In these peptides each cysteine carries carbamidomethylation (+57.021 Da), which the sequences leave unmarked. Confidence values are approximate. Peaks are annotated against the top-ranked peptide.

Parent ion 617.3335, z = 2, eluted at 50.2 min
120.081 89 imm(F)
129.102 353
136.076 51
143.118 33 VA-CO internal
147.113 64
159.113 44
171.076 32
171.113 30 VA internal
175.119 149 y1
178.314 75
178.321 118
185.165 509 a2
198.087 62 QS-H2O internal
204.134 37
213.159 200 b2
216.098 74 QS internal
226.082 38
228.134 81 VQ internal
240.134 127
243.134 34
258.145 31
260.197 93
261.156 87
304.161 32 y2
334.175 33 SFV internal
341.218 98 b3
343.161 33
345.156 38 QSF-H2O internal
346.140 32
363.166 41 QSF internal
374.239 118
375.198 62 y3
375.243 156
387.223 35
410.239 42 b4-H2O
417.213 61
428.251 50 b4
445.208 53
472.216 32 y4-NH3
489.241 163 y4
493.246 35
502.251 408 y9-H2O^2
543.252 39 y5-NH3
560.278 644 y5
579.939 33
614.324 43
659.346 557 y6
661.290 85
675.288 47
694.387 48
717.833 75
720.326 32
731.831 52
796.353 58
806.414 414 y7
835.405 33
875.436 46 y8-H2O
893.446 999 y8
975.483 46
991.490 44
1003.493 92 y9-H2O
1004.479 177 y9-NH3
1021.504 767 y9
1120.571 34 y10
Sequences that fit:
* LVQSFVANAER, tentative, 50%
* IVQSFVANAER, tentative, 50%
These differ only by I and L, which have the same mass.

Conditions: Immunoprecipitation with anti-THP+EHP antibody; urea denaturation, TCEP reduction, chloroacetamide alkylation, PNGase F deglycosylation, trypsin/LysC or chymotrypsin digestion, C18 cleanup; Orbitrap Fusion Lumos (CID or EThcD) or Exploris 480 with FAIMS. The sample: organism: Homo sapiens; method: Orbitrap Fusion Lumos, trypsin digest, EThcD. The sample was digested using trypsin. Fragmentation was carried out by HCD.